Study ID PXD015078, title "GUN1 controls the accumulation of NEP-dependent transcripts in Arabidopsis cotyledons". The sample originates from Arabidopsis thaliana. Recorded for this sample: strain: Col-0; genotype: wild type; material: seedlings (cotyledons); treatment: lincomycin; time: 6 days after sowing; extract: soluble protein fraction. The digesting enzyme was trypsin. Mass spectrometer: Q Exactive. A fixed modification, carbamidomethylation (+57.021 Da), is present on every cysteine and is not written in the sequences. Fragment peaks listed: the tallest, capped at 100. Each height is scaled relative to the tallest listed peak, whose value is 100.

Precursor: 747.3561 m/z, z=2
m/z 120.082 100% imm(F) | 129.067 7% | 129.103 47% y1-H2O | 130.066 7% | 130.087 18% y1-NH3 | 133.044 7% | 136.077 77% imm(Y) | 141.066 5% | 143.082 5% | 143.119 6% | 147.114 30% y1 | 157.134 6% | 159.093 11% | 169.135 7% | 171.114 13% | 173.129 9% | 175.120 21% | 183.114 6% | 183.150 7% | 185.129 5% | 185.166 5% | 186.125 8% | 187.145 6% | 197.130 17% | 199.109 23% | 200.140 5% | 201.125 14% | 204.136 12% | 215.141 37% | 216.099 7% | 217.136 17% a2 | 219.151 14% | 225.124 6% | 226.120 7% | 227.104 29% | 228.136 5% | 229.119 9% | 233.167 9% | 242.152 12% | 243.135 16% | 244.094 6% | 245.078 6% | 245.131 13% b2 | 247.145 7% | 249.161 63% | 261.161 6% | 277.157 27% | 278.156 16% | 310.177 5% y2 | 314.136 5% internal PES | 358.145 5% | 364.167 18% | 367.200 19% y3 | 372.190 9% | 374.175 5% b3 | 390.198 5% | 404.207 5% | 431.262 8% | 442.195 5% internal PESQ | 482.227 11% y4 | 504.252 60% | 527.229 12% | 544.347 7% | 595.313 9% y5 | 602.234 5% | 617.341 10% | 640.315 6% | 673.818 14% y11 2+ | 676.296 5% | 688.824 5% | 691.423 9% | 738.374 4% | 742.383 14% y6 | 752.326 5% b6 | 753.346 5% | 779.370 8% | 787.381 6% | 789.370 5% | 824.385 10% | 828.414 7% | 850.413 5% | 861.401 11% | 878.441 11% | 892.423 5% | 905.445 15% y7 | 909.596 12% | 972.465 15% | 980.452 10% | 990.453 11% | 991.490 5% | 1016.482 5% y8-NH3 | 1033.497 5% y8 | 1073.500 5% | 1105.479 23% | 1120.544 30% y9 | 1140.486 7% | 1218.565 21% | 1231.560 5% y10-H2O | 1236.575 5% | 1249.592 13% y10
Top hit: FPESQYFLDGYK
Match confidence: firm, 99%
Theoretical neutral mass: 1492.6874 Da | Backbone bonds with an ion: 11 of 11 | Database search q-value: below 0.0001 | Source protein: (thale cress) hypothetical protein (At4g22530, A0A384KVM0) | Protein positions: 165-176 | Taxon: Arabidopsis thaliana | Precursor neutral mass: 1492.698 Da | Order taken from the database: none